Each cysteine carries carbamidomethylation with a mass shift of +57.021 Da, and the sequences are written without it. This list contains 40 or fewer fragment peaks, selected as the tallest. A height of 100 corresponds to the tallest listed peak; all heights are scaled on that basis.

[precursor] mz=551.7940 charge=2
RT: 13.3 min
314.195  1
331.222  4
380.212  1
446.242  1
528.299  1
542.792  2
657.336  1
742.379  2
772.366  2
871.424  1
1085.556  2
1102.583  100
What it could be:
* LTEALEDRR: high
Calculated monoisotopic mass: 1101.5778 Da | Precursor error: -4.0 ppm | Intensity explained: 98% | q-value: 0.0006 | Order not shown by the fragments: L1-E3, A4-L5
Interpreted peaks:
  314.20 y(2)-NH3+
  331.22 y(2)+
  380.21 y(6)++
  446.24 y(3)+
  528.30 b(5)+
  542.79 parent-H2O++
  657.34 b(6)+
  742.38 y(6)-NH3+
  772.37 b(7)+
  871.42 y(7)-NH3+
  1102.58 parent+

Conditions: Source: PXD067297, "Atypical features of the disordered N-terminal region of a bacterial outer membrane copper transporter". Sample from Caulobacter vibrioides NA1000. The sample: strain: NA1000; medium: PYE. The proteins were cleaved with trypsin. The instrument in this experiment was timsTOF Pro.